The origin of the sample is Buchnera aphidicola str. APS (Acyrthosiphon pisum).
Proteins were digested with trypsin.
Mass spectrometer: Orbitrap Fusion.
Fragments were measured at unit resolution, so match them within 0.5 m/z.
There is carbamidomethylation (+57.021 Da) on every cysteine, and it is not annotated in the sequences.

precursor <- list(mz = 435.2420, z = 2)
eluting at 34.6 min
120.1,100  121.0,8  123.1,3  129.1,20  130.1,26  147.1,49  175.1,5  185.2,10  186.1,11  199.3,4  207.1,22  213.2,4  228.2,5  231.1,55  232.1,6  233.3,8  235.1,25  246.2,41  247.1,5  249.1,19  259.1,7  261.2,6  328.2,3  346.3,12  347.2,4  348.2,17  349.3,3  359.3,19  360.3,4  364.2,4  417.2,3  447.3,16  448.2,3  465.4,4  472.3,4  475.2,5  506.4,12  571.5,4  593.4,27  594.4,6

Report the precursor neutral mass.
Using (m/z − 1.00728) × 2, the mass is 868.469 Da.

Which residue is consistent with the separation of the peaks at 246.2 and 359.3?
The two peaks differ by 113.1; this matches leucine or isoleucine (L/I), residue mass 113.1.

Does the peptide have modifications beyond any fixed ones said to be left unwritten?
The answer is no.

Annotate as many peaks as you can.
120.1: Imm-F; 147.1: y(1); 246.2: y(2); 593.4: y(5); 130.1: y(1)-NH3; 129.1: y(1)-H2O; 359.3: y(3); 249.1: a(2); 506.4: y(4); 346.3: b(3)-H2O; 259.1: b(2)-H2O; 594.4: y(5) iso1; 228.2: y(2)-H2O; 360.3: y(3) iso1; 364.2: b(3)

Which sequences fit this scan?
#1 EFSFIVK, probability 99%

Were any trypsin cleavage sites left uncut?
Missed cleavages: none.

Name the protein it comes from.
Methionine--tRNA ligase (metG, P57210), residues 436 to 442.

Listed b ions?
b3.